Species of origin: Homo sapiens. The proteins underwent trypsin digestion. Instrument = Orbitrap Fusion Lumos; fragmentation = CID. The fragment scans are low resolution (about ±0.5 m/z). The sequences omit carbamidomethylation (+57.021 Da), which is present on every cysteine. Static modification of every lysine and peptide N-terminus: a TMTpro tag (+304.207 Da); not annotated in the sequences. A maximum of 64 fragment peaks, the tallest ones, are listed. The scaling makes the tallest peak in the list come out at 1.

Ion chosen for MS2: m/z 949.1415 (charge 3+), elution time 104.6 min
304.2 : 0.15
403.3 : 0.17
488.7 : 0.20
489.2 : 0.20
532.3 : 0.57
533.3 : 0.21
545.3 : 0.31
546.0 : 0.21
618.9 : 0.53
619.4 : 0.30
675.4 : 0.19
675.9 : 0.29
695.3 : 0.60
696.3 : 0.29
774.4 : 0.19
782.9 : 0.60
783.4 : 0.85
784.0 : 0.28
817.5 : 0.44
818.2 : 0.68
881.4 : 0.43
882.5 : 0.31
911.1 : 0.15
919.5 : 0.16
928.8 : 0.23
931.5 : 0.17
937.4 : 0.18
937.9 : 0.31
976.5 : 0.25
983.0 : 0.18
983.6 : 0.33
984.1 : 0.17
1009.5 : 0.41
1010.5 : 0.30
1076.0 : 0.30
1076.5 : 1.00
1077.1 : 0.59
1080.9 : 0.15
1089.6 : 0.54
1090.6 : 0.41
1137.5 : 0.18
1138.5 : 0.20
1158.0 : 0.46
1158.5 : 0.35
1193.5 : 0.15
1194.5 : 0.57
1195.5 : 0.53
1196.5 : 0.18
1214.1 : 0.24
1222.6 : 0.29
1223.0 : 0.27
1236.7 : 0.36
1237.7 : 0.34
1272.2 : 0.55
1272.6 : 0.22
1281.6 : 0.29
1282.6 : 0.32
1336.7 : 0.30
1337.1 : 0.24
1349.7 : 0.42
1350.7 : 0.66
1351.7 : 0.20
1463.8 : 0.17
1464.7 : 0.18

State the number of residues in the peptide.
21 amino acid residues.

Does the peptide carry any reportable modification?
None to report.

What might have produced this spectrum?
SDPLCVLFLNTSGQQWYEVER
Certainty: confident

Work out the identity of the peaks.
- 304.2: y2
- 403.3: y3
- 489.2: b2-H2O
- 532.3: y4
- 533.3: y4+i
- 675.4: b9²⁺
- 695.3: y5
- 696.3: y5+i
- 782.9: b11²⁺
- 817.5: b12-H2O²⁺
- 881.4: y6
- 882.5: y6+i
- 976.5: b6
- 983.0: b15²⁺
- 1009.5: y7
- 1010.5: y7+i
- 1076.5: b16²⁺
- 1089.6: b7
- 1090.6: b7+i
- 1137.5: y8
- 1158.0: b17²⁺
- 1194.5: y9
- 1195.5: y9+i
- 1222.6: b18²⁺
- 1236.7: b8
- 1237.7: b8+i
- 1281.6: y10
- 1349.7: b9
- 1463.8: b10
- 1464.7: b10+i

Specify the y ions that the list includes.
y2, y3, y4, y5, y6, y7, y8, y9 and y10.

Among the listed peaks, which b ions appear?
b6, b7, b8, b9, b10, b11, b15, b16, b17 and b18.

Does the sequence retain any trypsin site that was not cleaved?
There are none.

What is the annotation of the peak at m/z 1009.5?
The peak at m/z 1009.5 is y7: the last 7 residues (QWYEVER), charge 1+.